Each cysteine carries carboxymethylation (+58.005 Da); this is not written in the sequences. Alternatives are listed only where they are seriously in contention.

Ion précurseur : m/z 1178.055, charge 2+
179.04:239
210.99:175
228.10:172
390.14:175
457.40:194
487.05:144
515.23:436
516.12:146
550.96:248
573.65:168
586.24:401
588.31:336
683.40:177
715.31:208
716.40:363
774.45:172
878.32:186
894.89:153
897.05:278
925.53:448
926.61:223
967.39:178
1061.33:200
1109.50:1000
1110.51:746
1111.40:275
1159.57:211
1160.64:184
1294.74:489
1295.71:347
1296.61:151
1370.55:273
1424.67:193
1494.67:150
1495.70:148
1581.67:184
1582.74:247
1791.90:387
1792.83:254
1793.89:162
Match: SSSGASSPLSAEGQPSPLEAPNER - very likely
Monoisotopic mass: 2354.0986 Da
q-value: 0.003
Residues whose order the peaks leave open: S1-A5, P8-L9, A11-E12, G13-Q14, P15-S16, P17-L18, P21-R24
Fragment matches:
ion	m/z
y4	515.23
y5	586.24
y6	715.31
y8	925.53
y10	1109.50
y12	1294.74
y14	1494.67
y15	1581.67
y17	1791.90
b5	390.14
b9	774.45
b12	1061.33
y4 isotope	516.12
y8 isotope	926.61
y10 isotope	1110.51
y12 isotope	1295.71
y14 isotope	1495.70
y17 isotope	1792.83

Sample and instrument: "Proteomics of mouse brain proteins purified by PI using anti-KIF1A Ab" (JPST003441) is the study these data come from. Sample from Mus musculus. Sample details: material: brain; treatment: pull-down with anti-KIF1A antibody. Proteins were subjected to digestion with trypsin. These are HCD spectra acquired on Orbitrap Fusion Lumos. Expect fragment mass errors of up to 0.5 m/z.